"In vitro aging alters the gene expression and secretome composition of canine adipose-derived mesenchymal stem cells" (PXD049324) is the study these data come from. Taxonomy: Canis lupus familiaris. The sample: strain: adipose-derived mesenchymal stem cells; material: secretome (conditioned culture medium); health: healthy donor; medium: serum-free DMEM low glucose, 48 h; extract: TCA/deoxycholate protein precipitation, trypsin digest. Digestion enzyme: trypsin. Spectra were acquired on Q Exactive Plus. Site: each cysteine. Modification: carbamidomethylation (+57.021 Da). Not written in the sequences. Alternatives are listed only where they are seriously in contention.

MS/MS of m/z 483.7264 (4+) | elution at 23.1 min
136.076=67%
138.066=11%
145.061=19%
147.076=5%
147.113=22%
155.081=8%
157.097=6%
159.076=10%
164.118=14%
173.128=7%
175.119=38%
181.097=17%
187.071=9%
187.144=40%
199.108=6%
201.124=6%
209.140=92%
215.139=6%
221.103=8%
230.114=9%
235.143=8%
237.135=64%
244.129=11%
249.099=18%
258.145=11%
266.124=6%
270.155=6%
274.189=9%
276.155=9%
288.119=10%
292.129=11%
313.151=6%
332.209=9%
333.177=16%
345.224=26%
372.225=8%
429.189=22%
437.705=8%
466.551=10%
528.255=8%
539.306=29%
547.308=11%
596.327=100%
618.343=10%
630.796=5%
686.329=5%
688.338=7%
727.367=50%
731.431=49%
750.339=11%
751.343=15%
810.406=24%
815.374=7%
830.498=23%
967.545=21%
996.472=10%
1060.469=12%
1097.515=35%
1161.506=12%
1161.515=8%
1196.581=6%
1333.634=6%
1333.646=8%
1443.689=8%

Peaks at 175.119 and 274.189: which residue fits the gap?
The gap equals 99.070 and corresponds to valine (V), which has a residue mass of 99.068.

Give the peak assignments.
175.119 -> y1 +R, 274.189 -> y2 +V, 345.224 -> y3 +A, 539.306 -> y5 +GH, 270.155 -> y5 2+, 596.327 -> y6 +G, 727.367 -> y7 +M, 437.705 -> y8 2+ +M(ox), 1060.469 -> y10 +GE, 1161.515 -> y11 +T, 630.796 -> y12 2+ +V, 466.551 -> y13 3+ +H, 145.061 -> b2 +SG, 244.129 -> b3 +V, 810.406 -> y8-CH4SO, 429.189 -> y8-NH3 2+, 996.472 -> y10-CH4SO, 1097.515 -> y11-CH4SO, 1196.581 -> y12-CH4SO, 1333.646 -> y13-CH4SO, 258.145 -> int(VTG), 266.124 -> int(GHA), 288.119 -> int(TGE), 528.255 -> int(VYQH), 136.076 -> immonium Y

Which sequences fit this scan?
SGVYQHVTGEM(ox)MGGHAVR
Estimated probability: 0.98
Also possible: none close
Looks chimeric with: HVLATLGEK, 2+, precursor 484.28. Ions: 147.113 -> y1, 237.135 -> b2, 276.155 -> y2, 333.177 -> y3, 547.308 -> y5, 618.343 -> y6, 731.431 -> y7, 830.498 -> y8